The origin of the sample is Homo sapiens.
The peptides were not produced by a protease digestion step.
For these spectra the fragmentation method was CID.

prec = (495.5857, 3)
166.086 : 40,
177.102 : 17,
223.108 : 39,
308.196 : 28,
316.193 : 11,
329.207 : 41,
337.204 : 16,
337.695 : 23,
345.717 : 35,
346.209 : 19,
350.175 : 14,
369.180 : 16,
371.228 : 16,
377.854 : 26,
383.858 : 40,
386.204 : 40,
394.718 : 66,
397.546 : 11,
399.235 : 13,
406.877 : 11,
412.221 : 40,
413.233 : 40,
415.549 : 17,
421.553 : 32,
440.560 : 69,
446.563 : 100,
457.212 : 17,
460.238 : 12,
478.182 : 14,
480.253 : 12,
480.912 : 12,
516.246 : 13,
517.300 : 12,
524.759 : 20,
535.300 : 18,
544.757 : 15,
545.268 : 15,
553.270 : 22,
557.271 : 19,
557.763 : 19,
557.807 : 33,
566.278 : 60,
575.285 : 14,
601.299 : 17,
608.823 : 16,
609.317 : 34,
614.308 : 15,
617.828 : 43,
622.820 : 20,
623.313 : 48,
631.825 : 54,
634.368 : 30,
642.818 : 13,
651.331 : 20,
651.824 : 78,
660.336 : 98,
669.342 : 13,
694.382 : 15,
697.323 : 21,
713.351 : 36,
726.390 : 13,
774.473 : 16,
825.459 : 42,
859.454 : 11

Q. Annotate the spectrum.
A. y1 +F = 166.086 | y2 +G = 223.108 | y5 +ETI = 566.278 | y6 +M = 697.323 | b4 = 517.300 | b5++ +R = 337.204 | b6++ +D = 394.718 | b7++ +M = 460.238 | b8++ +E = 524.759 | b9++ +T = 575.285 | b10++ +I = 631.825 | b11++ +G = 660.336 | b6-NH3++ = 386.204 | b8-NH3++ = 516.246 | b10-H2O++ = 622.820 | b10-NH3++ = 623.313 | b11-H2O++ = 651.331 | b11-NH3++ = 651.824

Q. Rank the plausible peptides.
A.
  RRFGRDMETIGF, probability 0.99

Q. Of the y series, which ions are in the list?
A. y1, y2, y5 and y6.